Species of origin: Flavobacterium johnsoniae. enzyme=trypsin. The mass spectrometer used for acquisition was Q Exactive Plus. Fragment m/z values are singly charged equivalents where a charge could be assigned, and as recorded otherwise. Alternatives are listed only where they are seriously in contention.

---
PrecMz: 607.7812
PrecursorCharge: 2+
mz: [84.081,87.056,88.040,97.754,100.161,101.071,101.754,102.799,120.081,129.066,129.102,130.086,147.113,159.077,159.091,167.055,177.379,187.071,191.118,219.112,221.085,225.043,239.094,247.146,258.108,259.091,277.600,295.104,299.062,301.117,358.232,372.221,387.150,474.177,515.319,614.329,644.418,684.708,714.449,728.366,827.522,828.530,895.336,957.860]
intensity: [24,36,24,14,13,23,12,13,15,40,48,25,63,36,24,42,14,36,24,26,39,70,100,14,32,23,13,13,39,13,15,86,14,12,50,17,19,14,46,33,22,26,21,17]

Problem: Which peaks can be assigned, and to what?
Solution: 147.11 y1 +K, 372.22 y3 +PQ, 614.33 y5 +QN, 728.37 y6 +N, 187.07 b2 +DA, 301.12 b3 +N, 129.10 y1-H2O, 130.09 y1-NH3, 88.04 a1, 159.08 a2, 84.08 immonium K-NH3, 87.06 immonium N, 101.07 immonium Q, 159.09 immonium W

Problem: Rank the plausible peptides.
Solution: DANWNQNPQK (secure)

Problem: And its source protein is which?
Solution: Glycosyl-hydrolase 97 C-terminal, oligomerisation (SAMN05444388_101742, A0A1M5H8C6), residues 664 to 673.

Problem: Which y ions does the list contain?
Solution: y1, y3, y5 and y6.

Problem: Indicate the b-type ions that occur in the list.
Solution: b2 and b3.